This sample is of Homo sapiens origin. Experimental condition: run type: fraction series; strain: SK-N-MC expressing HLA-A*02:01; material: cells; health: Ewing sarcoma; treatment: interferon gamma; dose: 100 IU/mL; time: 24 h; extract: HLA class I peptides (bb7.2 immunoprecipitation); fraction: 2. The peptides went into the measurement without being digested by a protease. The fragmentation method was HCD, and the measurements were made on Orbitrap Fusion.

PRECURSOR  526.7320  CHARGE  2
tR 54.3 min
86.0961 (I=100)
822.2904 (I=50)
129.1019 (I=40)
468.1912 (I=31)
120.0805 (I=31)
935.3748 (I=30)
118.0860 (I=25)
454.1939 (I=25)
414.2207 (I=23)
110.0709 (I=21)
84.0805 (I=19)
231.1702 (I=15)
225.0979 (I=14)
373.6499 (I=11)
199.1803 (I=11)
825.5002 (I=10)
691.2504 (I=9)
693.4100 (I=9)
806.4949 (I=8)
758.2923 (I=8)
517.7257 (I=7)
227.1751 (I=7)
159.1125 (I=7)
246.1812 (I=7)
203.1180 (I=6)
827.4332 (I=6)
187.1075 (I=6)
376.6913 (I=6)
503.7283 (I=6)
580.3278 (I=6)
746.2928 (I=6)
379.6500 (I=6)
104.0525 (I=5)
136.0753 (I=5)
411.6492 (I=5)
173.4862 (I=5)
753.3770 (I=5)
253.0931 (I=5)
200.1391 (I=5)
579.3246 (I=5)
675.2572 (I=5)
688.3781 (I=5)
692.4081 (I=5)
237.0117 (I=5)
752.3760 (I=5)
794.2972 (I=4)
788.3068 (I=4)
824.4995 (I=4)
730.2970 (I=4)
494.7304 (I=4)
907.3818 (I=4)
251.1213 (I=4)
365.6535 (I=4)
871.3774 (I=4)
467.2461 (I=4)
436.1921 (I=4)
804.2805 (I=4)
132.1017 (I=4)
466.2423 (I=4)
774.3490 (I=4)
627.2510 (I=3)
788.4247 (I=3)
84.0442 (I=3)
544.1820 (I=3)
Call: FMDHSGM[Oxidation]LV, probability 80%; or FM[Oxidation]DHSGMLV, probability 15%
Too few site-determining ions to place the modification firmly.
Source protein: eIF-2-alpha kinase GCN2 (EIF2AK4, Q9P2K8); Position in protein: 1104-1112; Measured neutral mass: 1051.449 Da
Annotation, assuming the first: 86.10 = L/I immonium, 104.05 = M immonium, 110.07 = H immonium, 118.09 = y1, 120.08 = F immonium, 225.10 = HS internal, 231.17 = y2, 251.12 = a2, 253.09 = DH internal, 411.65 = b7 2+, 468.19 = b8 2+, 494.73 = parent-CH4SO 2+, 517.73 = parent-H2O 2+, 675.26 = b6, 758.29 = b7-CH4SO, 774.35 = y7, 794.30 = a7, 804.28 = b7-H2O, 822.29 = b7, 871.38 = b8-CH4SO, 907.38 = a8, 935.37 = b8